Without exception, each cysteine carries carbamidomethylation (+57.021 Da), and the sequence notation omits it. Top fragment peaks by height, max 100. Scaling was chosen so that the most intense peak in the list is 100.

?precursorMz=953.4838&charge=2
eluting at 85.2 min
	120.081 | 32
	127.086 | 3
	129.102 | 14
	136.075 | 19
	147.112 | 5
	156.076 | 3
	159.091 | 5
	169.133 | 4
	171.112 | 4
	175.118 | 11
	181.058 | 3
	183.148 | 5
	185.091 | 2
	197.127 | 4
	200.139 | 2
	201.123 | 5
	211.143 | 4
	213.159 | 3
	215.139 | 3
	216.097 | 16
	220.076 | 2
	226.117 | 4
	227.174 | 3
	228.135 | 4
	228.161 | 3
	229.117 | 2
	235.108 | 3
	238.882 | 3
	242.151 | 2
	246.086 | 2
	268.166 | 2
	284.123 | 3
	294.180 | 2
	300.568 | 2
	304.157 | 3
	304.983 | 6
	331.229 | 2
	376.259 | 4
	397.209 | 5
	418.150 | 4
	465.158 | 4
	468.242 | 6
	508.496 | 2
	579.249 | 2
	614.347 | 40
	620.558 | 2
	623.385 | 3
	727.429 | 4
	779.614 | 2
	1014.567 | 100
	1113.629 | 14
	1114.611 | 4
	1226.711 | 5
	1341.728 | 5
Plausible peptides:
#1 SQSDFDLVPWLQITTR	90%
Error: -5.3 ppm | Cleavages seen: 7 of 15 | Organism: Mus musculus | Precursor neutral mass: 1904.953 Da
Matched peaks:
* 175.12 = y1
* 1014.57 = y8
* 1113.63 = y9
* 1226.71 = y10
* 1341.73 = y11
* 216.10 = b2
* 418.15 = b4
* 169.13 = internal-VP-CO
* 197.13 = internal-VP
* 201.12 = internal-DL-CO
* 213.16 = internal-LV
* 229.12 = internal-DL
* 465.16 = internal-SDFD
* 120.08 = immonium F
* 159.09 = immonium W

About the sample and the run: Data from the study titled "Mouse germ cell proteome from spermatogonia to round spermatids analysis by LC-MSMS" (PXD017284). The sample was obtained from Mus musculus. Conditions of this sample: material: male germ cells; fraction: fraction 4. The sample was digested using trypsin. The mass spectrometer used was Q Exactive HF, with HCD as the fragmentation method.